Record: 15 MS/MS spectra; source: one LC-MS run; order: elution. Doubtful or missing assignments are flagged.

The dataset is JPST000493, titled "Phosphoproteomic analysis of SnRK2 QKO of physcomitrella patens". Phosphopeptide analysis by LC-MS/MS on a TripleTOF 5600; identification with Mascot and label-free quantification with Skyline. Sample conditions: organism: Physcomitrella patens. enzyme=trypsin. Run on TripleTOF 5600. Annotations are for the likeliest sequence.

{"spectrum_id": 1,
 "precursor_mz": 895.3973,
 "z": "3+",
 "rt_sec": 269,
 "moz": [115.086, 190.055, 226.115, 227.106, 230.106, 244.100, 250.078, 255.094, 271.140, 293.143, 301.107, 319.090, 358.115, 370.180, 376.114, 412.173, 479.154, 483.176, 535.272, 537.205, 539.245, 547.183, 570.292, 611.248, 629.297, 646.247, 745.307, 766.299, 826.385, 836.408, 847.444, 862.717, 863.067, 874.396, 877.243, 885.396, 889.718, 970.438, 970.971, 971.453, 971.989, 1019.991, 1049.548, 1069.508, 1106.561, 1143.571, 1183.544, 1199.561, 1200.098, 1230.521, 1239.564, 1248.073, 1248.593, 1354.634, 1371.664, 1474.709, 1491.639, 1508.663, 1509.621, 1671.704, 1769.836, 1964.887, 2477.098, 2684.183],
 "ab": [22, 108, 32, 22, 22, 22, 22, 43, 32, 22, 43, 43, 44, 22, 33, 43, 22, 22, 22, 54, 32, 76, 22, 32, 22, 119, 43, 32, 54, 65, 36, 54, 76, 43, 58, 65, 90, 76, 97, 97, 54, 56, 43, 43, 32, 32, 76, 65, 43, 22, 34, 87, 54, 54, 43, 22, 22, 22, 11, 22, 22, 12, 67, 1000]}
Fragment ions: {"885.40": "y(15)^2", "970.44": "y(17)^2", "1019.99": "y(18)^2", "1069.51": "y(19)^2", "1183.54": "y(22)^2", "1248.07": "y(23)^2", "190.06": "b(1)", "319.09": "b(2)", "376.11": "b(3)", "547.18": "b(5)", "646.25": "b(6)", "745.31": "b(7)", "1143.57": "y(11)-98", "1371.66": "y(13)-98", "836.41": "y(15)-98^2", "970.97": "y(18)-98^2", "2477.10": "y(23)-18", "1239.56": "y(23)-17^2", "889.72": "precursor-17^3", "2684.18": "precursor", "271.14": "internal NGV"}
Matches: {"[Acetyl]-M[Oxidation]EGNGVVAVYHNNGSGLS[Phospho]ENQNKK": 0.60, "[Acetyl]-M[Oxidation]EGNGVVAVYHNNGS[Phospho]GLSENQNKK": 0.30}
The site of the modification is ambiguous.

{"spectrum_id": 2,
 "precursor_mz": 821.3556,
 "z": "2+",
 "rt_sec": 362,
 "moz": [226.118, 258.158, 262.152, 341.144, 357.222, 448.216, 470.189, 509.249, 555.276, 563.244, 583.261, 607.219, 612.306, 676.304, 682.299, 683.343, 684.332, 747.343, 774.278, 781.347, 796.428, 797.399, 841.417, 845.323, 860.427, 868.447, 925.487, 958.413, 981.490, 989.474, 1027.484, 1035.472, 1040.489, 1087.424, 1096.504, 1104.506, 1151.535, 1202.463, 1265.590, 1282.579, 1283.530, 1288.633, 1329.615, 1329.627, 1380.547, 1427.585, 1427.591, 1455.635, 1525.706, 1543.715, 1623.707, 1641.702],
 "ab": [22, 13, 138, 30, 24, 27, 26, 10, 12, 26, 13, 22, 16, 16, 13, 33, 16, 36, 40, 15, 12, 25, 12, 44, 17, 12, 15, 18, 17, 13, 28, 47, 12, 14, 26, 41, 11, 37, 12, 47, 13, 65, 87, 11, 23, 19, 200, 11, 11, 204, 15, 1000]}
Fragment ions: {"262.15": "y(2)", "448.22": "y(4)", "563.24": "y(5)", "1035.47": "y(9)", "1288.63": "y(11)", "1455.64": "y(12)", "607.22": "b(5)", "1380.55": "b(12)", "509.25": "b(5)-98", "981.49": "b(9)-98", "1096.50": "b(10)-98", "1282.58": "b(12)-98", "1641.70": "precursor"}
Matches: {"ADS[Phospho]PRPFLDDADSR": 0.90}
Molecular formula: C65H101N20O28P
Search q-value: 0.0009

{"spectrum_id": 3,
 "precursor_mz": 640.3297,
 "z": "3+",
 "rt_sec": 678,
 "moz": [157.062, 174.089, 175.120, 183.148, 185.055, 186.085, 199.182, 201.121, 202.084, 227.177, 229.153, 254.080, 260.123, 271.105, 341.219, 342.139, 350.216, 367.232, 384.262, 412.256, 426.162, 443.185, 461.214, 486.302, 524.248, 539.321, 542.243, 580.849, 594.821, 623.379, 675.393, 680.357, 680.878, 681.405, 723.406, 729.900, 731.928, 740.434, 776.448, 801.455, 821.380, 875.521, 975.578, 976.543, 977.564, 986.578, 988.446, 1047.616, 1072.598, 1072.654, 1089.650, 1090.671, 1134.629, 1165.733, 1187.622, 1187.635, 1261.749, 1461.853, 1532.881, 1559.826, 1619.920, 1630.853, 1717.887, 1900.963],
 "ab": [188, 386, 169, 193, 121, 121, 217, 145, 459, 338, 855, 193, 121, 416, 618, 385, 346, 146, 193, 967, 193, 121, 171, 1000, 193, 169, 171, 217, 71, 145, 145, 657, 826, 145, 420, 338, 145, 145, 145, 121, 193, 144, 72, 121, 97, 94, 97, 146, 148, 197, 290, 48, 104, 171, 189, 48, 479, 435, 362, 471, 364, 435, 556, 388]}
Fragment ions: {"175.12": "y(1)", "486.30": "y(4)", "821.38": "y(7)", "1187.64": "y(10)", "680.36": "y(12)^2", "729.90": "y(13)^2", "1559.83": "y(14)", "1630.85": "y(15)", "1717.89": "y(16)", "202.08": "b(2)", "723.41": "y(7)-98", "1089.65": "y(10)-98", "580.85": "y(11)-98^2", "1261.75": "y(12)-98", "1461.85": "y(14)-98", "1532.88": "y(15)-98", "1619.92": "y(16)-98", "185.06": "b(2)-17", "271.11": "b(3)-18", "342.14": "b(4)-18", "443.19": "b(5)-18", "174.09": "a(2)", "201.12": "internal TV", "260.12": "internal SAT"}
Matches: {"NSSATVTAPLRPAS[Phospho]PLTR": 0.99}
Molecular formula: C78H136N25O29P
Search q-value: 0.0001

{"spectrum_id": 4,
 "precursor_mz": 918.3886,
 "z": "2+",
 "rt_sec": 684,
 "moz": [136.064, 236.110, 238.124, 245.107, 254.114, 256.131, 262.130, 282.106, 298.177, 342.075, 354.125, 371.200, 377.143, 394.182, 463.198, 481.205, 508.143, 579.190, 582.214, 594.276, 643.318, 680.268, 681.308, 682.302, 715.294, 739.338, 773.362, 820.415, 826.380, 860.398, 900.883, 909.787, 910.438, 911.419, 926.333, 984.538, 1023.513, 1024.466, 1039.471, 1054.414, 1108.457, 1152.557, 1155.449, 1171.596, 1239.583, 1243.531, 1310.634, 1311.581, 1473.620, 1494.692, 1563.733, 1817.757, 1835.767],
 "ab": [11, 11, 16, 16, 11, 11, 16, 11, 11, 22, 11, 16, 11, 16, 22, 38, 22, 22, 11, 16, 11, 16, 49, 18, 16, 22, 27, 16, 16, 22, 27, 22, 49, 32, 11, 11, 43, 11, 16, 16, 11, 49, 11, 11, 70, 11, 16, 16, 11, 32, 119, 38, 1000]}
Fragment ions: {"594.28": "y(5)", "681.31": "y(6)", "910.44": "y(8)", "1023.51": "y(9)", "1152.56": "y(10)", "1239.58": "y(11)", "1310.63": "y(12)", "1494.69": "y(14)", "342.08": "b(3)", "926.33": "b(9)", "1054.41": "b(10)", "1155.45": "b(11)", "739.34": "y(14)-17^2", "1563.73": "y(15)-98", "508.14": "b(5)-18", "579.19": "b(6)-18", "715.29": "b(8)-98", "1835.77": "precursor", "256.13": "internal PSA", "377.14": "internal NFD"}
Matches: {"SSS[Phospho]PSASELQTSANFDK": 0.80, "S[Phospho]SSPSASELQTSANFDK": 0.10, "SS[Phospho]SPSASELQTSANFDK": 0.05}
The site of the modification is ambiguous.

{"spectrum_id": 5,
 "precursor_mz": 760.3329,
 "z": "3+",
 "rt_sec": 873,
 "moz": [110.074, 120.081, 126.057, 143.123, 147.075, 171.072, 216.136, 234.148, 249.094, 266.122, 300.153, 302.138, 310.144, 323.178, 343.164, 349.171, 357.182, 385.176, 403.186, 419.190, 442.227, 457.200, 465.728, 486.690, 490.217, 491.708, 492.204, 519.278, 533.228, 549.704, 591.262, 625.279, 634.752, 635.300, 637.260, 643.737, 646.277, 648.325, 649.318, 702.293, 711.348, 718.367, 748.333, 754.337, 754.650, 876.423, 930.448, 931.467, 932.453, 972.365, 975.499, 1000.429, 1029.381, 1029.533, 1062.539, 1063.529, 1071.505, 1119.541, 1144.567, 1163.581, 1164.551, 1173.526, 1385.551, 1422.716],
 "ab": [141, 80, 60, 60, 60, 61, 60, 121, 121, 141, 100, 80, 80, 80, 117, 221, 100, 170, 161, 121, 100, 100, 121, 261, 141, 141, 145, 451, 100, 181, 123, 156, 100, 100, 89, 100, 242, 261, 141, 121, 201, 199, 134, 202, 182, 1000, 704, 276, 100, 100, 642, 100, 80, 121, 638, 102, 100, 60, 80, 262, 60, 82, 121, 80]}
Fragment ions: {"234.15": "y(2)", "349.17": "y(3)", "519.28": "y(5)", "648.33": "y(6)", "876.42": "y(8)", "975.50": "y(9)", "1062.54": "y(10)", "1163.58": "y(11)", "266.12": "b(2)", "403.19": "b(3)", "490.22": "b(4)", "972.37": "b(8)", "486.69": "b(8)^2", "1029.38": "b(9)", "702.29": "b(13)^2", "216.14": "y(2)-18", "249.09": "b(2)-17", "385.18": "b(3)-18", "646.28": "b(6)-98", "549.70": "b(10)-18^2", "643.74": "b(12)-18^2", "1385.55": "b(13)-18", "754.34": "precursor-18^3", "754.65": "precursor-17^3", "302.14": "internal SVD"}
Matches: {"HQHSSS[Phospho]LDGSTSVDIEGLDSK": 0.55, "HQHSS[Phospho]SLDGSTSVDIEGLDSK": 0.40}
The site of the modification is ambiguous.

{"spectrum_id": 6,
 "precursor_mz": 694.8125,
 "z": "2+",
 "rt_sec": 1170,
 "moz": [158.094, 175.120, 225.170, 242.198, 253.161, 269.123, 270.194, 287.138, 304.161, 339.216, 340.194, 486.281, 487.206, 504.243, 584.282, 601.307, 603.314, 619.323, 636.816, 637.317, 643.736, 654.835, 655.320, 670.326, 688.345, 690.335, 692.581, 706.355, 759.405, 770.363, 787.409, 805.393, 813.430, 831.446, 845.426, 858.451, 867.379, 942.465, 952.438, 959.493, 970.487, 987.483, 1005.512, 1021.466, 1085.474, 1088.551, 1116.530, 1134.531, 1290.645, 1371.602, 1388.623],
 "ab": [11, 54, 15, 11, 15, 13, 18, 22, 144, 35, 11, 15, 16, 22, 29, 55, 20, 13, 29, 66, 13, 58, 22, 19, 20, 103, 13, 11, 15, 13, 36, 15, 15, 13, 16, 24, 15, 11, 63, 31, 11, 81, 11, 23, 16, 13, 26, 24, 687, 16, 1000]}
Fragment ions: {"175.12": "y(1)", "304.16": "y(2)", "504.24": "y(4)", "603.31": "y(5)", "690.34": "y(6)", "952.44": "y(8)", "270.19": "b(2)", "1085.47": "b(9)", "158.09": "y(1)-17", "287.14": "y(2)-17", "1021.47": "y(9)-98", "1134.53": "y(10)-98", "253.16": "b(2)-17", "339.22": "b(3)-98", "486.28": "b(4)-98", "601.31": "b(5)-98", "688.35": "b(6)-98", "787.41": "b(7)-98", "867.38": "b(7)-18", "858.45": "b(8)-98", "987.48": "b(9)-98", "1116.53": "b(10)-98", "242.20": "a(2)", "1388.62": "precursor"}
Matches: {"RLS[Phospho]FDSVAEER": 0.99}
Molecular formula: C55H90N17O23P
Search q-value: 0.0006

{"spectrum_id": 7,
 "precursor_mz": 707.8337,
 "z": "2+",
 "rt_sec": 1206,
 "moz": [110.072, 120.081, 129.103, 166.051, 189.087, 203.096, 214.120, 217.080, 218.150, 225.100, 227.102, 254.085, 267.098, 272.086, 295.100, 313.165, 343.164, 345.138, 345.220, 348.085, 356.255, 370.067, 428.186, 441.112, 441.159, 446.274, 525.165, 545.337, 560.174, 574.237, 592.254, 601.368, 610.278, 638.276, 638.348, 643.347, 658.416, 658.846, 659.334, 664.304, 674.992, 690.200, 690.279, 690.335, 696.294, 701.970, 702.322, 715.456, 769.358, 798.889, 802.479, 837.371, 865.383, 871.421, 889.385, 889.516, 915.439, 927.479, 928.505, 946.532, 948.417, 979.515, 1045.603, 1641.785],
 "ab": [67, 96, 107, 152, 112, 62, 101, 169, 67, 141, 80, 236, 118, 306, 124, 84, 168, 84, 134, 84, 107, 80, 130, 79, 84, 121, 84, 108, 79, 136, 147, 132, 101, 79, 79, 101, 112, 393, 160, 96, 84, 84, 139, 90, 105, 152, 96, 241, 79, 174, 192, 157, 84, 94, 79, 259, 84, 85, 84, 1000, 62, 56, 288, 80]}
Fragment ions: {"345.22": "y(3)", "446.27": "y(4)", "545.34": "y(5)", "658.42": "y(6)", "715.46": "y(7)", "802.48": "y(8)", "889.52": "y(9)", "946.53": "y(10)", "1045.60": "y(11)", "370.07": "b(3)", "928.51": "y(10)-18", "272.09": "b(3)-98", "428.19": "b(5)-98", "871.42": "b(10)-98", "658.85": "precursor-98^2"}
Matches: {"S[Phospho]SDVGSSGLVTGIR": 0.55, "SS[Phospho]DVGSSGLVTGIR": 0.45}
The site of the modification is ambiguous.

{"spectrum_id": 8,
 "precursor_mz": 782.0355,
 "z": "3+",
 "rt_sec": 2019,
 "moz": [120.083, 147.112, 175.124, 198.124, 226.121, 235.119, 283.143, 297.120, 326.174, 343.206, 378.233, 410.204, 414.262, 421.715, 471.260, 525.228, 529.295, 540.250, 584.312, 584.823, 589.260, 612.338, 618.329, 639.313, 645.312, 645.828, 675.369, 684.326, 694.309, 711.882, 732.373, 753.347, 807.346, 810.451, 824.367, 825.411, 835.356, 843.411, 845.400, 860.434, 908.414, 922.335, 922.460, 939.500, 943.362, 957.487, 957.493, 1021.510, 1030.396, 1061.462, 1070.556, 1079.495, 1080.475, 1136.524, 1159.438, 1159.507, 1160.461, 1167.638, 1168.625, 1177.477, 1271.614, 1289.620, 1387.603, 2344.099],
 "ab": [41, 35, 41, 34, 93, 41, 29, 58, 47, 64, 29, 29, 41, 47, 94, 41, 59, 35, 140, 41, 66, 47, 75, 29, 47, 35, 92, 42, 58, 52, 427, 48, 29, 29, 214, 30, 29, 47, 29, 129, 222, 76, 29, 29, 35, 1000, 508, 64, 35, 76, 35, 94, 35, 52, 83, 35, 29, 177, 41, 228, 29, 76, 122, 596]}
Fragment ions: {"343.21": "y(3)", "471.26": "y(5)", "618.33": "y(6)", "675.37": "y(7)", "732.37": "y(8)", "860.43": "y(9)", "957.49": "y(10)", "1070.56": "y(11)", "1167.64": "y(12)", "584.31": "y(12)^2", "711.88": "y(15)^2", "922.34": "b(8)", "1177.48": "b(11)", "1387.60": "b(13)", "694.31": "b(13)^2", "835.36": "b(16)^2", "326.17": "y(3)-17", "843.41": "y(9)-17", "824.37": "b(8)-98", "1079.50": "b(11)-98", "1159.44": "b(11)-18", "1160.46": "b(11)-17", "540.25": "b(11)-98^2", "1289.62": "b(13)-98", "645.31": "b(13)-98^2", "235.12": "internal PH", "120.08": "imm(F)"}
Matches: {"FS[Phospho]PHTNSAPSAPLPQGGFGAPAR": 0.50, "FSPHTNS[Phospho]APSAPLPQGGFGAPAR": 0.25, "FSPHT[Phospho]NSAPSAPLPQGGFGAPAR": 0.10}
The site of the modification is ambiguous.

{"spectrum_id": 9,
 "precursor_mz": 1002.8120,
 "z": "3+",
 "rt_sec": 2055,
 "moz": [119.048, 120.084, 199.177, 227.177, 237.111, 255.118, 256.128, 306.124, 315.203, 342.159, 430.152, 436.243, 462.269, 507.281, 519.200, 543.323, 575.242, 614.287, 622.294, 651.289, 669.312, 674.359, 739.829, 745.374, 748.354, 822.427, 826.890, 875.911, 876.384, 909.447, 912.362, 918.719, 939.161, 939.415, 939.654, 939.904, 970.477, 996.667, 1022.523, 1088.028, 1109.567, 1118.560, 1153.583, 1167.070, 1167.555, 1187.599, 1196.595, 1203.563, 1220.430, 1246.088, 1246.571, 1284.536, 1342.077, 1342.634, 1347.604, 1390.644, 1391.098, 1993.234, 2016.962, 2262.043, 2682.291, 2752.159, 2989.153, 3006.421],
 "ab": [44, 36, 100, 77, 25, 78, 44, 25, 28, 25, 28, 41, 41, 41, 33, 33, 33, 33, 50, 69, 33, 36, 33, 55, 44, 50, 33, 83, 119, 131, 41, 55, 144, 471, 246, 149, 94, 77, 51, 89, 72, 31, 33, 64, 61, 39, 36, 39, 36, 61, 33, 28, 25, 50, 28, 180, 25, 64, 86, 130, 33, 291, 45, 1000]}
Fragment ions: {"436.24": "y(4)", "507.28": "y(5)", "622.29": "y(6)", "822.43": "y(8)", "909.45": "y(9)", "1022.52": "y(10)", "1109.57": "y(11)", "1196.60": "y(12)", "2016.96": "y(19)", "1088.03": "y(21)^2", "2262.04": "y(22)", "1167.07": "y(23)^2", "1246.09": "y(25)^2", "1390.64": "y(28)^2", "227.18": "b(2)", "745.37": "b(8)", "1153.58": "y(24)-98^2", "2682.29": "y(28)-98", "199.18": "a(2)", "3006.42": "precursor", "256.13": "internal GTP"}
Matches: {"IISSDSAASGTPVRVDS[Phospho]SSSISSLDATTSK": 0.45, "IISSDSAASGTPVRVDSS[Phospho]SSISSLDATTSK": 0.30, "IISSDSAASGT[Phospho]PVRVDSSSSISSLDATTSK": 0.15, "IISSDSAASGTPVRVDSSS[Phospho]SISSLDATTSK": 0.05}
The site of the modification is ambiguous.

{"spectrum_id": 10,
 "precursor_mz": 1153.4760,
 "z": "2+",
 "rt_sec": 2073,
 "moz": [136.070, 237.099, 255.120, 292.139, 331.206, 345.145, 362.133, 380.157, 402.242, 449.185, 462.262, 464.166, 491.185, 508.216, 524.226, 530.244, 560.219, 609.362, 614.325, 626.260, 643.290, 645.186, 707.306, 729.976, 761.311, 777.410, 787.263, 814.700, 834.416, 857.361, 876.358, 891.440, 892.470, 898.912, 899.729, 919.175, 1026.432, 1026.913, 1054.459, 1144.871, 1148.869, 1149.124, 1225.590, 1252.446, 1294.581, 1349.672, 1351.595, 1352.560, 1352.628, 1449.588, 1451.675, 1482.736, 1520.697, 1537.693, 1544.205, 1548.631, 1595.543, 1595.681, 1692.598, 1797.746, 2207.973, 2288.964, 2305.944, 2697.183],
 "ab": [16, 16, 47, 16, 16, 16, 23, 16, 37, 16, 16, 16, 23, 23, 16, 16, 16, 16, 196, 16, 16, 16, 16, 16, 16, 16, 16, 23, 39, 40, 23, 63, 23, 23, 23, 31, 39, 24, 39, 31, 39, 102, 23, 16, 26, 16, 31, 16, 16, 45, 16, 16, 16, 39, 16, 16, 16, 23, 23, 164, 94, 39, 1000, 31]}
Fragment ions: {"331.21": "y(3)", "402.24": "y(4)", "614.33": "y(6)", "834.42": "y(8)", "891.44": "y(9)", "1449.59": "y(14)", "1548.63": "y(15)", "857.36": "b(7)", "1252.45": "b(11)", "1692.60": "b(15)", "1294.58": "y(13)-98", "1351.60": "y(14)-98", "1537.69": "y(16)-98", "362.13": "b(3)-17", "491.19": "b(4)-17"}
Matches: {"YQSEYSVGS[Phospho]GNYGGYPDAGVR": 0.99}
Molecular formula: C97H137N26O38P
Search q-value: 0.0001

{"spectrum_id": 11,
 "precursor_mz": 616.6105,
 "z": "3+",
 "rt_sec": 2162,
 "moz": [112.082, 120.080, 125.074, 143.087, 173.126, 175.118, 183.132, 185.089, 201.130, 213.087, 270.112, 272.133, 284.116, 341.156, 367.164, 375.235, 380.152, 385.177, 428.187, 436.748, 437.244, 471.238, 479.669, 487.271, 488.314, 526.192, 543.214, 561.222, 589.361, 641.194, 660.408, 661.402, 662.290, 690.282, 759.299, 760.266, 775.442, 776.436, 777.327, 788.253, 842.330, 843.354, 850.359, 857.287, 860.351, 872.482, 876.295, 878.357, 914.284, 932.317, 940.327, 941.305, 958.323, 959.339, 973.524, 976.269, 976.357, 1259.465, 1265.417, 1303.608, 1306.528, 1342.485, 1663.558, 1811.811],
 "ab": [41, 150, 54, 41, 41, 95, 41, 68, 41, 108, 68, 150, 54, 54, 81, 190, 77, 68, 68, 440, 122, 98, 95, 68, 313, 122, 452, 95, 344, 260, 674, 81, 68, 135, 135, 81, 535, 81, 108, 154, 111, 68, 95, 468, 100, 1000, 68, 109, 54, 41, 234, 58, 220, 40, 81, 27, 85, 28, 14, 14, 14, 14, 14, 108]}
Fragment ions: {"175.12": "y(1)", "375.24": "y(3)", "488.31": "y(4)", "589.36": "y(5)", "660.41": "y(6)", "775.44": "y(7)", "872.48": "y(8)", "436.75": "y(8)^2", "973.52": "y(9)", "487.27": "y(9)^2", "272.13": "b(2)", "641.19": "b(5)", "788.25": "b(6)", "976.36": "b(8)", "1259.47": "b(11)", "341.16": "b(3)-98", "428.19": "b(4)-98", "543.21": "b(5)-98", "690.28": "b(6)-98", "777.33": "b(7)-98", "857.29": "b(7)-18", "878.36": "b(8)-98", "958.32": "b(8)-18", "479.67": "b(8)-18^2", "1342.49": "b(12)-18", "760.27": "a(6)", "213.09": "internal PD", "120.08": "imm(F)"}
Matches: {"RDS[Phospho]SDFSTPDATISLR": 0.75, "RDSS[Phospho]DFSTPDATISLR": 0.25}
The site of the modification is ambiguous.

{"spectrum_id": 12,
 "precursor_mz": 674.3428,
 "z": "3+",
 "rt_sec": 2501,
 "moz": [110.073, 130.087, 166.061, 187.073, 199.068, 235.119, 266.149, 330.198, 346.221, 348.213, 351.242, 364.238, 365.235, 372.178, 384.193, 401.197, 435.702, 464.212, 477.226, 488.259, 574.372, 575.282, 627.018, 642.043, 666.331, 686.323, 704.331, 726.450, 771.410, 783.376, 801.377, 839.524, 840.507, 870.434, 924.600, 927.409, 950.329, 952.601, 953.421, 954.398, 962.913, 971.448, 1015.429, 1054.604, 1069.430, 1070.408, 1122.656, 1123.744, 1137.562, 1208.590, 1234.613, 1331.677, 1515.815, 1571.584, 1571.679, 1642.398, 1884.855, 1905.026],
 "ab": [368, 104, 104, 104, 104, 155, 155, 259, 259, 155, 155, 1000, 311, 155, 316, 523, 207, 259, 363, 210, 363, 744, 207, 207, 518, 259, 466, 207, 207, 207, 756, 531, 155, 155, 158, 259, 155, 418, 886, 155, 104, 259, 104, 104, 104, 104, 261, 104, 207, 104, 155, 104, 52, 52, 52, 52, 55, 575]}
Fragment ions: {"488.26": "y(4)", "575.28": "y(5)", "704.33": "y(6)", "801.38": "y(7)", "401.20": "y(7)^2", "1069.43": "y(9)", "364.24": "b(3)", "574.37": "b(5)", "839.52": "b(8)", "952.60": "b(9)", "384.19": "y(3)-17", "686.32": "y(6)-18", "783.38": "y(7)-18", "435.70": "y(8)-98^2", "971.45": "y(9)-98", "346.22": "b(3)-18", "1122.66": "b(11)-98", "235.12": "internal HP", "110.07": "imm(H)"}
Matches: {"LIHPIPPAITS[Phospho]PESSPER": 0.85}
Molecular formula: C87H142N23O30P

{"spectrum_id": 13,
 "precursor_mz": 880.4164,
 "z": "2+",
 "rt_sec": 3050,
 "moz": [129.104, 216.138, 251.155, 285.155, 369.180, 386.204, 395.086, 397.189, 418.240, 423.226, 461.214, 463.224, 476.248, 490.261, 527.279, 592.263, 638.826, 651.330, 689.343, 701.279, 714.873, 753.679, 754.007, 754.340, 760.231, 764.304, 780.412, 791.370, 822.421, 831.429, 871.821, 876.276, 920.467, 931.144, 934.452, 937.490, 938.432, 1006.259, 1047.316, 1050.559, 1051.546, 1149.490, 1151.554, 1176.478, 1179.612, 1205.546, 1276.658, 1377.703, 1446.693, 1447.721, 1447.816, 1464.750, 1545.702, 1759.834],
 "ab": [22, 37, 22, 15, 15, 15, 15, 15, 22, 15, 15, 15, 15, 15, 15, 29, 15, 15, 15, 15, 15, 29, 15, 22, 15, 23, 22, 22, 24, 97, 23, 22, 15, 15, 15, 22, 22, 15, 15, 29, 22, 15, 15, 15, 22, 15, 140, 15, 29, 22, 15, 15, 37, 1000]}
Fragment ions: {"937.49": "y(8)", "1050.56": "y(9)", "1179.61": "y(10)", "1276.66": "y(11)", "638.83": "y(11)^2", "1377.70": "y(12)", "689.34": "y(12)^2", "1464.75": "y(13)", "1151.55": "b(10)", "592.26": "y(5)-17", "1446.69": "y(13)-18", "1447.72": "y(13)-17", "285.16": "b(3)-98", "386.20": "b(4)-98", "527.28": "b(10)-98^2", "831.43": "precursor-98^2", "1759.83": "precursor"}
Matches: {"S[Phospho]KSTPELQSLGETFR": 0.85, "SKS[Phospho]TPELQSLGETFR": 0.10}
The site of the modification is ambiguous.
Molecular formula: C72H119N20O29P
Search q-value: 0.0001

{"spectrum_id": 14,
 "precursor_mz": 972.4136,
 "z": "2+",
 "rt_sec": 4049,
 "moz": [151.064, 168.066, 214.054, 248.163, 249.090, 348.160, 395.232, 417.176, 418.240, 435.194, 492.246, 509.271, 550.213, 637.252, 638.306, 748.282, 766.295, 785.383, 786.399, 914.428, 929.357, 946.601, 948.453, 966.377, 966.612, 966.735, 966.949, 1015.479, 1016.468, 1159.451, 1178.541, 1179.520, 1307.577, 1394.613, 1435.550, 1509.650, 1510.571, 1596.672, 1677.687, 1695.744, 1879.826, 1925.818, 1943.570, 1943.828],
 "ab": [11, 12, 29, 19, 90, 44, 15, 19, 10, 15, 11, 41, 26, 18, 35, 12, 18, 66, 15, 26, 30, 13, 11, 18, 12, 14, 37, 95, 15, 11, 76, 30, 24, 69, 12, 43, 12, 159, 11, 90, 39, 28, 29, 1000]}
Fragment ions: {"248.16": "y(2)", "395.23": "y(3)", "509.27": "y(4)", "785.38": "y(6)", "914.43": "y(7)", "1015.48": "y(8)", "1178.54": "y(9)", "1307.58": "y(10)", "1394.61": "y(11)", "1509.65": "y(12)", "1596.67": "y(13)", "1695.74": "y(14)", "249.09": "b(2)", "348.16": "b(3)", "435.19": "b(4)", "550.21": "b(5)", "637.25": "b(6)", "766.30": "b(7)", "929.36": "b(8)", "1159.45": "b(10)", "1435.55": "b(12)", "492.25": "y(4)-17", "417.18": "b(4)-18", "748.28": "b(7)-18", "1943.83": "precursor"}
Matches: {"TM[Oxidation]VSDSEYTEFENFTK": 0.99}
Molecular formula: C84H122N18O33S
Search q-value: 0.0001

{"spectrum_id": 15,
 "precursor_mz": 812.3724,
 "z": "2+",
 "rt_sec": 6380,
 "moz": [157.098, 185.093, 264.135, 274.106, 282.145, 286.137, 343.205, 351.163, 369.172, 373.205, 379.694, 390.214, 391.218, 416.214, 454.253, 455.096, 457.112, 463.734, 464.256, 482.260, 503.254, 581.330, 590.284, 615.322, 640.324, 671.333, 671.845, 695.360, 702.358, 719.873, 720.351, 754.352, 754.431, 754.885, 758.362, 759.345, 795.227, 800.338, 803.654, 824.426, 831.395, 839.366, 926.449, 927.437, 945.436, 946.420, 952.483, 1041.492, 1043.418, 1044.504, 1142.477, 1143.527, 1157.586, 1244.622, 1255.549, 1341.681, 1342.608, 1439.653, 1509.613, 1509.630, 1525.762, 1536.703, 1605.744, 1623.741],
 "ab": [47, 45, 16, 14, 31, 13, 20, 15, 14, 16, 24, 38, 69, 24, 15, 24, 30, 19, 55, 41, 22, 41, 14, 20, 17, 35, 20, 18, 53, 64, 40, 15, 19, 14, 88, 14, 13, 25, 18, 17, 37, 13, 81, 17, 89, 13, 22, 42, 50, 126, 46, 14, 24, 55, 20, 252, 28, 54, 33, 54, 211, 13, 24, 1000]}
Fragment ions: {"800.34": "y(7)", "1043.42": "y(9)", "1142.48": "y(10)", "1255.55": "y(11)", "1342.61": "y(12)", "1439.65": "y(13)", "1536.70": "y(14)", "185.09": "b(2)", "282.15": "b(3)", "369.17": "b(4)", "482.26": "b(5)", "581.33": "b(6)", "695.36": "b(7)", "824.43": "b(8)", "343.21": "y(3)-98", "615.32": "y(6)-98", "702.36": "y(7)-98", "831.40": "y(8)-98", "945.44": "y(9)-98", "1044.50": "y(10)-98", "1157.59": "y(11)-98", "1244.62": "y(12)-98", "1341.68": "y(13)-98", "671.33": "y(13)-98^2", "719.87": "y(14)-98^2", "264.14": "b(3)-18", "351.16": "b(4)-18", "464.26": "b(5)-18", "157.10": "a(2)", "1623.74": "precursor"}
Matches: {"SPPSIVNESSGQVS[Phospho]R": 0.80, "SPPSIVNESS[Phospho]GQVSR": 0.15}
The site of the modification is ambiguous.